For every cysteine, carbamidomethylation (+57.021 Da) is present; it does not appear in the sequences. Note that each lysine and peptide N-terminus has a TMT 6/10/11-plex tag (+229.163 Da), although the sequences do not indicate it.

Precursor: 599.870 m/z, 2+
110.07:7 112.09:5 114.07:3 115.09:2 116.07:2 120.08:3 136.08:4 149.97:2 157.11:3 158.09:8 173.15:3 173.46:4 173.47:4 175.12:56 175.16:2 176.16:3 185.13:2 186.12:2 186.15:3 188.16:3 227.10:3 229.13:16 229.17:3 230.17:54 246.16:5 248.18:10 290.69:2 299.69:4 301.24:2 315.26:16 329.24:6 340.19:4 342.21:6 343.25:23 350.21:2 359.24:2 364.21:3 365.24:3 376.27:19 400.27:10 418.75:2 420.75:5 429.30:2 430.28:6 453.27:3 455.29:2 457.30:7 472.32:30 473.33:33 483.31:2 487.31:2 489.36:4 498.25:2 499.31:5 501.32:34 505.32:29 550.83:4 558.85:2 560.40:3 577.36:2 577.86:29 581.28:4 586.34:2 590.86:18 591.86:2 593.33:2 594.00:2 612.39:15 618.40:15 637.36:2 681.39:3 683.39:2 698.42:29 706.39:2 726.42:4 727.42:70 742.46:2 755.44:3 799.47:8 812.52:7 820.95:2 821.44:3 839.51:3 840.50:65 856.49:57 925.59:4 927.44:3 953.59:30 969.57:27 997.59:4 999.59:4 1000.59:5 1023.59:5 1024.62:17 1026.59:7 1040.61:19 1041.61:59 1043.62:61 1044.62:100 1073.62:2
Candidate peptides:
1. LGTPELIAR, 99%
PTMs: only the fixed ones
Chemical formula: C51[13C]4H96N13[15N]O15
Calculated mass: 1197.7284 Da
Intensity explained: 52%
Source protein: Putative bifunctional purine biosynthetic protein (CTHT_0070180, G0SHI9)
Precursor neutral mass: 1197.725 Da
Order taken from the database: P4-E5
Fragment matches: b5 at 727.42, b6 at 840.50, y8 at 856.49, y1 at 175.12, cleaved tag at 230.17, b3 at 501.32, a3 at 473.33, y4 at 472.32, b7 at 953.59, y6 at 698.42, b1 at 343.25, parent-H2O^2 at 590.86, b8 at 1024.62, a1 at 315.26, y2-NH3 at 229.13, b2 at 400.27, y1-NH3 at 158.09, y7 at 799.47, y3-NH3 at 342.21, y2 at 246.16, R-NH3 immonium at 112.09, internal PEL at 340.19, a7 at 925.59, internal PE at 227.10, y6-NH3 at 681.39, internal PELI at 453.27, y1-H2O at 157.11, y3 at 359.24, b3-H2O at 483.31, internal IA at 185.13, y4-NH3 at 455.29

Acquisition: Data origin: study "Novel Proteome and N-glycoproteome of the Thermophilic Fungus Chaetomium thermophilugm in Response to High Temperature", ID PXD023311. This one is from Thermochaetoides thermophila. Sample conditions: strain: CGMCC 3.17990; material: mycelium; medium: CCM medium; time: 3 days growth; temperature: 30, 50 and 55 °C mixed in one TMT set; fraction: 12. Protein digestion was performed with trypsin. The instrument in this experiment was Q Exactive Plus; ions were fragmented by HCD.